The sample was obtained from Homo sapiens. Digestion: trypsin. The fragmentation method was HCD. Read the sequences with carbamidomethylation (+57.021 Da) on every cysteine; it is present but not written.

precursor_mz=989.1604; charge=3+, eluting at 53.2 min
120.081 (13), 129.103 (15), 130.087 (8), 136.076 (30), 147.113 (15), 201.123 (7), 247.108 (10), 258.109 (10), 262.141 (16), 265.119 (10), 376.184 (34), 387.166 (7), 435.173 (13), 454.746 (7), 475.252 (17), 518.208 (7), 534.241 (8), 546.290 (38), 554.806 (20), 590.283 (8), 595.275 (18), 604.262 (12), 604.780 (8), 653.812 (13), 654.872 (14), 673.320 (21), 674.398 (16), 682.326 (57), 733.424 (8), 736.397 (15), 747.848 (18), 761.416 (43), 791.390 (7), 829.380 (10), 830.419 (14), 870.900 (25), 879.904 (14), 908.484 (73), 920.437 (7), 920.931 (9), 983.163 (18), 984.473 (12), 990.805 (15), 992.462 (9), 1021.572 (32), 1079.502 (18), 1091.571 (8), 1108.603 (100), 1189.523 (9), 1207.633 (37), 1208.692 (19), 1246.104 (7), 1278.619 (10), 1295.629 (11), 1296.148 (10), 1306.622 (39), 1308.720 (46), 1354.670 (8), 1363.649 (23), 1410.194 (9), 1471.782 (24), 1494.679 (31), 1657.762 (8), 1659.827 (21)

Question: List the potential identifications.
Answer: EGAFMVRNSSQVGMYTVSLFSKAVNDK, near certain

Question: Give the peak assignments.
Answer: {"120.08": "immonium F", "129.10": "y1-H2O", "130.09": "y1-NH3", "136.08": "immonium Y", "147.11": "y1", "201.12": "internal TV", "247.11": "internal YT-H2O", "258.11": "b3", "262.14": "y2", "265.12": "internal YT", "376.18": "y3", "387.17": "b4-H2O", "454.75": "y8++", "475.25": "y4", "518.21": "b5-H2O", "546.29": "y5", "554.81": "y10++", "595.28": "b11-H2O++", "653.81": "b12++", "654.87": "y12++", "673.32": "b13-H2O++", "682.33": "b13++", "736.40": "y13++", "747.85": "b14++", "761.42": "y7", "791.39": "b7", "829.38": "b15++", "830.42": "y15++", "870.90": "b16-H2O++", "879.90": "b16++", "908.48": "y8", "920.44": "b17-H2O++", "920.93": "b17-NH3++", "983.16": "p-H2O+++", "992.46": "b9", "1021.57": "y9", "1079.50": "b10", "1091.57": "y10-NH3", "1108.60": "y10", "1246.10": "b23++", "1295.63": "b24++", "1306.62": "b12", "1308.72": "y12", "1354.67": "y24++", "1363.65": "b13", "1410.19": "b26++", "1471.78": "y13", "1494.68": "b14", "1657.76": "b15", "1659.83": "y15"}

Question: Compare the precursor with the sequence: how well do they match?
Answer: Calculated m/z: 989.1564; error: +4.0 ppm.

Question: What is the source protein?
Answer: Cytoplasmic tyrosine-protein kinase BMX (BMX, P51813), residues 316 to 342.